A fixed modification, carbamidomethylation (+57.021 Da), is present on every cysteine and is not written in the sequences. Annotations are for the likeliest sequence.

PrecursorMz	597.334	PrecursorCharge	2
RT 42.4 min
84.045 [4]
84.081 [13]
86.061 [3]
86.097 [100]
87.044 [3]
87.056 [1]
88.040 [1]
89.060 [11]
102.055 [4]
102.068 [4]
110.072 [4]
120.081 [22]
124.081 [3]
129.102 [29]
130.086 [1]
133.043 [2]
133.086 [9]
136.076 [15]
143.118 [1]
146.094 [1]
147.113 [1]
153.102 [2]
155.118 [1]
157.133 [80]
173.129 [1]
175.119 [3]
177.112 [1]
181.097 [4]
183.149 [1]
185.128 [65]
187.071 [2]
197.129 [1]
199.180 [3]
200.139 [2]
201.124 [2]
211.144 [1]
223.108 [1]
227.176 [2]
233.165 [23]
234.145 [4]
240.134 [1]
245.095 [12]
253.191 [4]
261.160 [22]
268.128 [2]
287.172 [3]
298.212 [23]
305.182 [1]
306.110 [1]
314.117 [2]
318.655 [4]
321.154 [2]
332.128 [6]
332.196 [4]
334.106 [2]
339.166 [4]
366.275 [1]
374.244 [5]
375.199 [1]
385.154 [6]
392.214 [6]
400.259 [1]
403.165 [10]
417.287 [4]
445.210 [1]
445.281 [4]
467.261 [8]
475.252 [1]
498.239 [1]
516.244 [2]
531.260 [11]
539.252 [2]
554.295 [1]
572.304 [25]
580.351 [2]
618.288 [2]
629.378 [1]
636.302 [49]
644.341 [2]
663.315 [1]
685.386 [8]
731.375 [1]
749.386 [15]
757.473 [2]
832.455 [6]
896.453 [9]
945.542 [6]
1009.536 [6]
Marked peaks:
234.145	y2 +KS
305.182	y3 +A
392.214	y4 +S
539.252	y5 +M[Oxidation]
636.302	y6 +P
318.655	y6²⁺
749.386	y7 +L
375.199	y7²⁺
896.453	y8 +F
1009.536	y9 +L
185.128	b2 +AI
298.212	b3 +L
445.281	b4 +F
88.040	y1-H2O
287.172	y3-H2O
475.252	y5-CH4SO
572.304	y6-CH4SO
618.288	y6-H2O
685.386	y7-CH4SO
731.375	y7-H2O
832.455	y8-CH4SO
945.542	y9-CH4SO
157.133	a2
417.287	a4
183.149	LP-CO internal
199.180	IL-CO internal
200.139	AK internal
211.144	LP internal
227.176	IL internal
233.165	LF-CO internal
245.095	PM[Oxidation] internal
261.160	LF internal
306.110	M[Oxidation]SA internal
314.117	PM[Oxidation]S-H2O internal
332.128	PM[Oxidation]S internal
374.244	ILF internal
403.165	PM[Oxidation]SA internal
445.210	LPM[Oxidation]S internal
531.260	PM[Oxidation]SAK internal
84.081	imm K-NH3
86.097	imm L/I
120.081	imm F
Best match: AILFLPM[Oxidation]SAKS
Assignment confidence: 0.99
Molecular formula: C55H92N12O15S | Intensity explained: 78% | Source protein: Fibroblast growth factor 2 (FGF2, P09038) | Location: 278-288 | Protein's organism: Homo sapiens | Stretches of unproven order: A1-I2, K10-S11

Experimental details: Organism(s): Homo sapiens. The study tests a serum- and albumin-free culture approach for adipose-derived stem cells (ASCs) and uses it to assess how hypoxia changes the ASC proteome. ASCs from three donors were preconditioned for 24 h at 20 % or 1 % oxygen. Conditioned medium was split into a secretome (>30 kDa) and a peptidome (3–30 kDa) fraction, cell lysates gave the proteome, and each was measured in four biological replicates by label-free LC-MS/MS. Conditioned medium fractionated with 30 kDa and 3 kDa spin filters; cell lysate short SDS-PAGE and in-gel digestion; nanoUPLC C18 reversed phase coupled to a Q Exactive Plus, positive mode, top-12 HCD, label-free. Conditions of this sample: strain: primary adipose-derived stem cells; medium: StemPro E8 serum- and albumin-free medium; time: 24 h preconditioning; method: nanoUPLC C18 reversed phase, Q Exactive Plus, positive mode, label-free. Fragmentation method: HCD.